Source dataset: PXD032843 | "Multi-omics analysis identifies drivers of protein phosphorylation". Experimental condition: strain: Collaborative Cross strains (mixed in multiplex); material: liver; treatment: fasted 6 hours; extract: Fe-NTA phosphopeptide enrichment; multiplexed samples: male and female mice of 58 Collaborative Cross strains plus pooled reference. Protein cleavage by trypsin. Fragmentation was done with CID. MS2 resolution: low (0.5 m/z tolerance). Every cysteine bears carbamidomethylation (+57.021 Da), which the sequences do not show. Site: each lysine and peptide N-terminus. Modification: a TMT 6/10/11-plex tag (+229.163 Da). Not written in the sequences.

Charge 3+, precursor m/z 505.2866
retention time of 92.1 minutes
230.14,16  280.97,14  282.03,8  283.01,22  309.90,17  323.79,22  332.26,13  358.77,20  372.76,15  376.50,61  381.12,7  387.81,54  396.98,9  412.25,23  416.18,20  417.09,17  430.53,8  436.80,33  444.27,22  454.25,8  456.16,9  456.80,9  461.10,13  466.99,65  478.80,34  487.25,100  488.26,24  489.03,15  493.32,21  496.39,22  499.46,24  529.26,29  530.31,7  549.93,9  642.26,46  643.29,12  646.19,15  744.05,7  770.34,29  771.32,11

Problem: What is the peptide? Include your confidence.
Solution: S(+79.97)LPHQLLLQR
Posterior probability: 99%
Other contenders: nothing close

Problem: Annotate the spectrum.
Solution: 387.81 b5-H3PO4^2, 642.26 y5, 436.80 b5^2, 529.26 y4, 770.34 y6, 499.46 prec-H2O^3, 412.25 b2-H3PO4, 444.27 b6-H3PO4^2, 323.79 b4-H3PO4^2, 493.32 b6^2, 416.18 y3, 372.76 b4^2, 643.29 y5 M+1, 771.32 y6 M+1, 549.93 b7^2, 396.98 b1, 454.25 y7^2, 744.05 b4, 530.31 y4 M+1

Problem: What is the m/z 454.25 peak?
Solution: m/z 454.25 represents y7^2, namely the last 7 residues (HQLLLQR), charge 2+.

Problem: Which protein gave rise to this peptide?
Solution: SH3 and multiple ankyrin repeat domains protein 3 (Shank3, Q4ACU6), residues 394 to 403.